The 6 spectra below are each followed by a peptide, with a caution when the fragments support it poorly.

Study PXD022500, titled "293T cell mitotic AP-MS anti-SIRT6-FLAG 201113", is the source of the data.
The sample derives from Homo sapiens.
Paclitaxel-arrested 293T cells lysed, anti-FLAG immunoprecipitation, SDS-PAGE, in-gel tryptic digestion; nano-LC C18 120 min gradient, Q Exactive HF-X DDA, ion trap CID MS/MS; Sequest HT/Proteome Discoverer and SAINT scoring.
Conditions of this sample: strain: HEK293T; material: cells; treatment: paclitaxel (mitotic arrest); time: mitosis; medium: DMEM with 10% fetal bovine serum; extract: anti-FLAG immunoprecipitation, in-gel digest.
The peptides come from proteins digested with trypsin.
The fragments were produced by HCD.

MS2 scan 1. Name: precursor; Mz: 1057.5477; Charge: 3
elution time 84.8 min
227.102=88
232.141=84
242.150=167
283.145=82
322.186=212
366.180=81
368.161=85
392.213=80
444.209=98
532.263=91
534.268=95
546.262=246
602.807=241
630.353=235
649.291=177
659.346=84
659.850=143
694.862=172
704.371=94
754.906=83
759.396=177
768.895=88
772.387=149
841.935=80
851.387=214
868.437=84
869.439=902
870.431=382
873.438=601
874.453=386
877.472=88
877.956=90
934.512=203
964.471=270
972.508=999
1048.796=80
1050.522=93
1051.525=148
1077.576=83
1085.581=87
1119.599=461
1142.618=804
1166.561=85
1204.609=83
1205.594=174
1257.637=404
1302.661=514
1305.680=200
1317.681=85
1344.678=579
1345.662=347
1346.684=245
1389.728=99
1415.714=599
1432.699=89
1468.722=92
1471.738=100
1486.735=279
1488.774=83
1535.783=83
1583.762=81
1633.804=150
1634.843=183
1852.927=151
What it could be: {"ADEKYFISHILAFFAASDGIVNENLVER picked at isotope +2": "near certain, 99%"}
Monoisotopic mass: 3167.5928 Da; Matched intensity: 48%; From protein: Ribonucleoside-diphosphate reductase subunit M2 B (RRM2B, Q7LG56); Protein positions: 83-110
Peak identities: 366.180 is int. AFF | 444.209 is b4 | 546.262 is b9 2+ | 602.807 is b10 2+ | 630.353 is y5 | 659.346 is b11 2+ | 659.850 is b11 2+ isotope | 694.862 is b12 2+ | 759.396 is y6 | 841.935 is b14 2+ | 868.437 is b15-H2O 2+ | 873.438 is y7 | 972.508 is y8 | 1085.581 is y9 | 1142.618 is y10 | 1204.609 is b10 | 1205.594 is b22 2+ | 1257.637 is y11 | 1317.681 is b11 | 1344.678 is y12 | 1415.714 is y13 | 1468.722 is y14-H2O | 1486.735 is y14 | 1535.783 is b13 | 1633.804 is y15

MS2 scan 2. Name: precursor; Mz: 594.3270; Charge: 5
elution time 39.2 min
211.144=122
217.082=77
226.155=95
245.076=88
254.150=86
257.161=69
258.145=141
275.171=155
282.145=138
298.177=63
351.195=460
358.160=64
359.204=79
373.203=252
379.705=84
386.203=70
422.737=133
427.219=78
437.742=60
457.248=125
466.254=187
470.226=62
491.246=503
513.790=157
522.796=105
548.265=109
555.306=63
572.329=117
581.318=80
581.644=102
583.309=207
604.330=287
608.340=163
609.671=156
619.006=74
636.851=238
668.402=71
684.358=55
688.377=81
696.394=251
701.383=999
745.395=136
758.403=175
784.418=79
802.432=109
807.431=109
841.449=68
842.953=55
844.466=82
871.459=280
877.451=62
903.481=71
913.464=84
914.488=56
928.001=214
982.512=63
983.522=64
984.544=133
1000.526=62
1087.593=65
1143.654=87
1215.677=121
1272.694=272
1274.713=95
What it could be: {"(+57.02)-KPLPDHVSIVEPKDEILPTTPISEQK": "toss-up, 45%", "KPLPD(+57.02)HVSIVEPKDEILPTTPISEQK": "long shot, 15%", "K(+57.02)PLPDHVSIVEPKDEILPTTPISEQK": "long shot, 5%"}
Peak identities, taking the likeliest candidate: 211.144 is int. PL | 217.082 is int. SE | 226.155 is int. PK | 245.076 is int. DE | 257.161 is y2-H2O | 258.145 is y2-NH3 | 275.171 is y2 | 298.177 is int. PIS | 351.195 is y6 2+ | 358.160 is int. DEI | 373.203 is b6 2+ | 386.203 is y3-H2O | 422.737 is b7 2+ | 427.219 is int. PISE | 466.254 is b8 2+ | 470.226 is int. EPKD | 491.246 is y4 | 513.790 is b9-H2O 2+ | 522.796 is b9 2+ | 572.329 is b10 2+ | 583.309 is int. PKDEI | 604.330 is y5 | 608.340 is b5 | 619.006 is b16 3+ | 636.851 is b11 2+ | 684.358 is y6-NH3 | 696.394 is int. PKDEIL | 701.383 is y6 | 745.395 is b6 | 784.418 is y7-H2O | 802.432 is y7 | 844.466 is b7 | 871.459 is b15 2+ | 903.481 is y8 | 928.001 is b16 2+ | 982.512 is y9-H2O | 983.522 is y9-H2O isotope | 984.544 is b17 2+ | 1000.526 is y9 | 1143.654 is b10 | 1272.694 is b11

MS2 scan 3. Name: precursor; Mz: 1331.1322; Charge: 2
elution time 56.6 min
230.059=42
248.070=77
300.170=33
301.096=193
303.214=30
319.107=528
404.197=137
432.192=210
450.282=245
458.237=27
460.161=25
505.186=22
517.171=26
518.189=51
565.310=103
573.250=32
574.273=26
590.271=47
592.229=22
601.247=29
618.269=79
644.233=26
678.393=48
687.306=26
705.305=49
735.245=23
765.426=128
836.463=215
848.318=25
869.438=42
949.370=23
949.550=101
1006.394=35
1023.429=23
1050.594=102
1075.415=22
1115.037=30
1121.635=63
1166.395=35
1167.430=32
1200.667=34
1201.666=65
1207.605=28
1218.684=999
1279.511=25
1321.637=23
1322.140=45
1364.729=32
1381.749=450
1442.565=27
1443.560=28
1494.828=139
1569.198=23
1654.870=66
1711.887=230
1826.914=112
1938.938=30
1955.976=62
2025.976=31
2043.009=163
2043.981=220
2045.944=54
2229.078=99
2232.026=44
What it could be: {"C(+57.02)SAIWSEDGC(+57.02)IYPATIASIDFKR picked at isotope +1": "near certain, 99%"}
Monoisotopic mass: 2659.2411 Da; Matched intensity: 81%; From protein: Survival motor neuron protein (SMN1, Q16637); Protein positions: 98-120
Peak identities: 230.059 is b2-H2O | 248.070 is b2 | 300.170 is int. IW | 301.096 is b3-H2O | 303.214 is y2 | 319.107 is b3 | 404.197 is a4 | 432.192 is b4 | 450.282 is y3 | 458.237 is int. SAIW | 518.189 is int. WSED | 565.310 is y4 | 618.269 is b5 | 678.393 is y5 | 705.305 is b6 | 765.426 is y6 | 836.463 is y7 | 949.370 is b8 | 949.550 is y8 | 1006.394 is b9 | 1050.594 is y9 | 1115.037 is y19 2+ | 1121.635 is y10 | 1200.667 is y11-H2O | 1201.666 is y11-NH3 | 1218.684 is y11 | 1279.511 is b11 | 1364.729 is y12-NH3 | 1381.749 is y12 | 1442.565 is b12 | 1443.560 is b12 isotope | 1494.828 is y13 | 1654.870 is y14 | 1711.887 is y15 | 1826.914 is y16 | 1938.938 is y17-NH3 | 2025.976 is y18-NH3 | 2229.078 is y19

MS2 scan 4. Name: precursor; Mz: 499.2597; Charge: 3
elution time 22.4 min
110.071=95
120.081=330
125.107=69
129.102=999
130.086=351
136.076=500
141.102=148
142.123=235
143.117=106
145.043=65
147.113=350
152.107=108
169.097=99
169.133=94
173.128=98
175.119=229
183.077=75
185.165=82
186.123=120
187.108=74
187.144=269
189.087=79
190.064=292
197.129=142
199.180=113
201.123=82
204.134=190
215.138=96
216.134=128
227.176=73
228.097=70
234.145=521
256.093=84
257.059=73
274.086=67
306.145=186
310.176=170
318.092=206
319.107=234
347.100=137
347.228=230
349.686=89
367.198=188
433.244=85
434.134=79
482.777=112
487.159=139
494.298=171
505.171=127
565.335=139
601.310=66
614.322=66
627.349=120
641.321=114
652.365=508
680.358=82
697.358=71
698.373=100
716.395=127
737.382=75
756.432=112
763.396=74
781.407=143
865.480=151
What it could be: {"LTSDDVK(+57.02)EQIYK": "toss-up, 40%", "LTSDDVKE(+57.02)QIYK": "long shot, 25%"}
Peak identities, taking the likeliest candidate: 129.102 is y1-H2O | 130.086 is y1-NH3 | 136.076 is imm(Y) | 147.113 is y1 | 187.144 is a2 | 197.129 is b2-H2O | 215.138 is b2 | 310.176 is y2 | 318.092 is int. SDD | 433.244 is y6 2+ | 482.777 is y7 2+ | 641.321 is y10 2+ | 680.358 is y5 | 865.480 is y6

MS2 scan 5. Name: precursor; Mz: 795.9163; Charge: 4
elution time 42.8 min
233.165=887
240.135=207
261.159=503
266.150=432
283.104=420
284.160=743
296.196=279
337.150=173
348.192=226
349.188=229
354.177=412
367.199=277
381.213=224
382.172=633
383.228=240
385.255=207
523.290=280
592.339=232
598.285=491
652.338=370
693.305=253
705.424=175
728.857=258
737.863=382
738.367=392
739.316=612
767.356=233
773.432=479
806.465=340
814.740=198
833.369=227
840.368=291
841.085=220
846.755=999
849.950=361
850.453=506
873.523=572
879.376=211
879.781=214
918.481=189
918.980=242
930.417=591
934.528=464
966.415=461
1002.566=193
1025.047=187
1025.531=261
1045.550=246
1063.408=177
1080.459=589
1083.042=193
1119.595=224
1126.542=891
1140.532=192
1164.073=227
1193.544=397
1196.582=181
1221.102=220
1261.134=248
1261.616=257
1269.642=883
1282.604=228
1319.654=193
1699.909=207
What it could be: {"FLSPVVPNYDNVHPNYH(+57.02)KEPFLQQLK": "long shot, 20%", "FLSPVVPNYDNVHPNYHK(+57.02)EPFLQQLK": "long shot, 15%"}
Peak identities, taking the likeliest candidate: 233.165 is a2 | 261.159 is b2 | 266.150 is int. SPV-H2O | 284.160 is int. SPV | 296.196 is int. PVV | 348.192 is b3 | 383.228 is int. SPVV | 846.755 is y20 3+ | 849.950 is y13 2+ | 850.453 is y13 2+ isotope | 873.523 is y7 | 879.781 is y21 3+ | 918.481 is y14 2+ | 918.980 is y14 2+ isotope | 1002.566 is y8 | 1025.047 is y16 2+ | 1164.073 is y18 2+ | 1221.102 is y19 2+ | 1261.134 is y20-NH3 2+ | 1269.642 is y20 2+

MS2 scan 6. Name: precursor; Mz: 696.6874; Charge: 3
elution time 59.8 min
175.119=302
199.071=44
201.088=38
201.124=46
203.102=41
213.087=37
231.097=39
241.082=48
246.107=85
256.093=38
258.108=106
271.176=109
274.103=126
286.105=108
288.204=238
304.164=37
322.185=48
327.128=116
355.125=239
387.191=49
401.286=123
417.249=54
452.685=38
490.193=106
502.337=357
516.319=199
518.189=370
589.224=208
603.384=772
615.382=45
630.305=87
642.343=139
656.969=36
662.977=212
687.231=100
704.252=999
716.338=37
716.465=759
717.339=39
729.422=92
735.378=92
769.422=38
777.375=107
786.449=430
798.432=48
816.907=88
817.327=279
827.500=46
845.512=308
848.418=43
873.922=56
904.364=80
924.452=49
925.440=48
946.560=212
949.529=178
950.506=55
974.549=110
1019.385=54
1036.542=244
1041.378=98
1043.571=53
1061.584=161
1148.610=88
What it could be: {"(+57.02)-SELKDFFQSYGNVVELR": "likely, 65%", "SE(+57.02)LKDFFQSYGNVVELR": "long shot, 5%"}
Peak identities, taking the likeliest candidate: 175.119 is y1 | 246.107 is a2 | 256.093 is b2-H2O | 271.176 is y2-NH3 | 274.103 is b2 | 288.204 is y2 | 387.191 is b3 | 417.249 is y3 | 516.319 is y4 | 615.382 is y5 | 630.305 is b5 | 729.422 is y6 | 769.422 is y7-NH3 | 777.375 is b6 | 786.449 is y7 | 924.452 is b7 | 949.529 is y8 | 1036.542 is y9